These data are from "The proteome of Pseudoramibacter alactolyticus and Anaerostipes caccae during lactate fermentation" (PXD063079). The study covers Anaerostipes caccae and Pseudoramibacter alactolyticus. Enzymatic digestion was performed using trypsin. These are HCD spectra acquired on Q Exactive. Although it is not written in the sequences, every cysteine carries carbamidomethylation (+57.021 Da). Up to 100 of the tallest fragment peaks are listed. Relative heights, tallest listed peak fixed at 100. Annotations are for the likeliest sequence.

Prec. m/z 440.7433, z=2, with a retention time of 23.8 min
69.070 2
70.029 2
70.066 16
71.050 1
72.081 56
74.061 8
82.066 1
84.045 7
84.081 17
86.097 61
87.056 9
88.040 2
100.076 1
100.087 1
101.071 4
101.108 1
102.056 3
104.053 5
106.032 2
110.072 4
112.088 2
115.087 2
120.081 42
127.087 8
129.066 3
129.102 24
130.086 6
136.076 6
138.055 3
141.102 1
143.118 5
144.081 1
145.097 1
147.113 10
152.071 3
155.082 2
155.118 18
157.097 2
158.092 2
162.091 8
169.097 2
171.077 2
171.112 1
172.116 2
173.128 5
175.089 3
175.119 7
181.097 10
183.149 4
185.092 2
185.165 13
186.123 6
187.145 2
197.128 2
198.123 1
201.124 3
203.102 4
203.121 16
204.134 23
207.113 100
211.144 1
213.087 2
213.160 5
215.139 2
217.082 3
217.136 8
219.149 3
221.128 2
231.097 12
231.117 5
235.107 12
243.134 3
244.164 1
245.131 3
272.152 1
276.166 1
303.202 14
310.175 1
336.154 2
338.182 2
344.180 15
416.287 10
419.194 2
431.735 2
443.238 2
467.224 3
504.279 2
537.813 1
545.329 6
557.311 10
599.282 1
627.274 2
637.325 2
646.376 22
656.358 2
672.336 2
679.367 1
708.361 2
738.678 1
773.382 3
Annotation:
147.113: y1
204.134: y2
303.202: y3
416.287: y4
545.329: y5
646.376: y6
235.107: b2
336.154: b3
129.102: y1-H2O
130.086: y1-NH3
186.123: y2-H2O
207.113: a2
431.735: precursor-H2O++
157.097: internal VG
185.165: internal LV-CO
203.102: internal TE-CO
213.087: internal TE-H2O
213.160: internal LV
215.139: internal EL-CO
231.097: internal TE
243.134: internal EL
344.180: internal TEL
72.081: Imm-V
74.061: Imm-T
84.045: Imm-E-H2O
84.081: Imm-K-NH3
86.097: Imm-L/I
101.108: Imm-K
102.056: Imm-E
120.081: Imm-F
Candidate: SFTELVGK (near certain)
PTMs: none | Formula: C40H65N9O13 | Calculated mass: 879.4702 Da | Error: +2.1 ppm | Matched intensity: 67%